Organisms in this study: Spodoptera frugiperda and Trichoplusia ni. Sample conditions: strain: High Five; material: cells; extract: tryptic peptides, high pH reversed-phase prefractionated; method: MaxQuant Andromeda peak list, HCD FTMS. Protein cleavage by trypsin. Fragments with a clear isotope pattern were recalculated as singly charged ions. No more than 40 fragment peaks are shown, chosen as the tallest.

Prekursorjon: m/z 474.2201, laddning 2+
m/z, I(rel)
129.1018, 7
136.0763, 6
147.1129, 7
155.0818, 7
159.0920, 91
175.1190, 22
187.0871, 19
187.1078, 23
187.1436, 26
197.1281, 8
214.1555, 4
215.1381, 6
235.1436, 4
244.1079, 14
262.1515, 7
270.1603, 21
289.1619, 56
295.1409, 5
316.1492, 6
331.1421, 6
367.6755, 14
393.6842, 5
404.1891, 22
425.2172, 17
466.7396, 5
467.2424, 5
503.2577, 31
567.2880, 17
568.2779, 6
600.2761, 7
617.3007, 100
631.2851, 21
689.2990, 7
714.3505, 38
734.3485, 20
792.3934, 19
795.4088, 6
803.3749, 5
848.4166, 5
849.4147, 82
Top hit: SGWNVDNR
Est. probability: 0.99
Molecular formula: C39H58N14O14
Calculated monoisotopic mass: 946.4257 Da
Precursor mass error: -0.0 ppm
Matched intensity: 46%
Bond coverage: 6 of 7
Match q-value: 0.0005
Specificity: one end was not made by the enzyme
What each peak is:
617.3007 → y5+
159.0920 → immonium W
289.1619 → y2+
503.2577 → y4+
404.1891 → y3+
175.1190 → y1+
244.1079 → int GW
600.2761 → y5-NH3+
331.1421 → b3+
803.3749 → y6+
393.6842 → y6-NH3++